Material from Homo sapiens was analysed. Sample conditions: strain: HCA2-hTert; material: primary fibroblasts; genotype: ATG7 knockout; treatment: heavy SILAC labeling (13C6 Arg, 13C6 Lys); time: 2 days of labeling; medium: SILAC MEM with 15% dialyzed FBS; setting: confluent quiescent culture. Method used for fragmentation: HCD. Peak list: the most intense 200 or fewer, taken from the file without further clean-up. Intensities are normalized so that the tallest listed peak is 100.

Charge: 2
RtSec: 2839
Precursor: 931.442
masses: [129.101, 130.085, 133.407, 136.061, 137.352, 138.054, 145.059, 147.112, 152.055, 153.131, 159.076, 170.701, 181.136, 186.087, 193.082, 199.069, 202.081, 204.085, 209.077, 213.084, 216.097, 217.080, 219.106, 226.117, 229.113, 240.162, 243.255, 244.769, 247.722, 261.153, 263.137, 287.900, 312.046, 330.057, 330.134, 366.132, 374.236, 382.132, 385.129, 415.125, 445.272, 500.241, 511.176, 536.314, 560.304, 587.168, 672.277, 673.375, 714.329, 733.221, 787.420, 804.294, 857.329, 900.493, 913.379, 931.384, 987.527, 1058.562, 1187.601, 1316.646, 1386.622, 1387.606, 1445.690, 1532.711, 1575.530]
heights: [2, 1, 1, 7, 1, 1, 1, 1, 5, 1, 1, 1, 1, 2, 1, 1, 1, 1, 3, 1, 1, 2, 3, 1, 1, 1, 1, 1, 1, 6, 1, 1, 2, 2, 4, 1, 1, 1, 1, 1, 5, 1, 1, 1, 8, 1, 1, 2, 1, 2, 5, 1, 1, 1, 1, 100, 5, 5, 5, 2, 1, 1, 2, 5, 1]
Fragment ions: 147.112 y1 +K | 261.153 y2 +N | 374.236 y3 +I | 445.272 y4 +A | 560.304 y5 +N[+0.9840] | 673.375 y6 +L | 787.420 y7 +N | 900.493 y8 +I | 987.527 y9 +S | 1058.562 y10 +A | 1187.601 y11 +E | 1316.646 y12 +E | 1445.690 y13 +E | 1532.711 y14 +S | 145.059 b2 +SG | 202.081 b3 +G | 330.134 b4 +Q | 804.294 b8 | 129.101 y1-H2O | 130.085 y1-NH3 | 857.329 b9-H2O
Interpretation: SGGQSEEEASINLN[+0.9840]AINK [99%]
Modifications: deamidation on N14; Formula: C75H124N22O33; Theoretical neutral mass: 1860.8701 Da; Bond coverage: 16 of 17; Precursor neutral mass: 1860.869 Da